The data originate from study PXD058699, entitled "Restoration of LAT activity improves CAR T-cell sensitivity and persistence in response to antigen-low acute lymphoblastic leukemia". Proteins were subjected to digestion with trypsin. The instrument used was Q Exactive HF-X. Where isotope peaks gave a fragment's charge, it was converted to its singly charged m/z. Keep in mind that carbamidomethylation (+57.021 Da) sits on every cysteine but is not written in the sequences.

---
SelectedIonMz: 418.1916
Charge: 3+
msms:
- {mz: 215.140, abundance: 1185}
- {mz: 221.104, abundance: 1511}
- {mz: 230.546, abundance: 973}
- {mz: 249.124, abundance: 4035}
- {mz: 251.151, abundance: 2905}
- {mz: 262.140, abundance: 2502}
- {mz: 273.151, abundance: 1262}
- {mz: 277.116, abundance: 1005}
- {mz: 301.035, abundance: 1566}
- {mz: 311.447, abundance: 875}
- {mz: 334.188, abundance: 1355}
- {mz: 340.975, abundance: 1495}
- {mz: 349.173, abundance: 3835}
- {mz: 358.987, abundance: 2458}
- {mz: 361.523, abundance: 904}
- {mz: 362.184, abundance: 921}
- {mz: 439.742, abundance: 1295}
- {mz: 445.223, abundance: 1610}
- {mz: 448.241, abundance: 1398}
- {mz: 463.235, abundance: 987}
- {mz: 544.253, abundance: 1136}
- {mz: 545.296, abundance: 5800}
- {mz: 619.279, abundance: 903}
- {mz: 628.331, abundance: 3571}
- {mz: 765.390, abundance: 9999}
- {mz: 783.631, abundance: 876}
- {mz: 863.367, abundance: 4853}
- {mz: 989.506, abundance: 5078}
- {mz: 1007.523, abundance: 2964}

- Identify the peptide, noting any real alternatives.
  FEIHT[Phospho]PVSDK
Reliability: 0.99

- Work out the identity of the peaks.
    262.140 y2
  349.173 y3
  448.241 y4
  545.296 y5
  273.151 y5^2+
  863.367 y7
  277.116 b2
  628.331 y6-98
  765.390 y7-98
  439.742 y8-98^2+
  1007.523 y9-98
  544.253 y9-18^2+
  249.124 a2
  251.151 internal-IH

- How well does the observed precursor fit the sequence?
  Computed m/z 418.1918, giving -0.6 ppm error.

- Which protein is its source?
  Transcription termination factor 1 (TTF1, Q15361), residues 8 to 17.

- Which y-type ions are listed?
  y2, y3, y4, y5 and y7.

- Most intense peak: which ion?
  The identity of the m/z 765.390 peak is y7-98: the last 7 residues (HTPVSDK), charge 1+ after loss of phosphoric acid.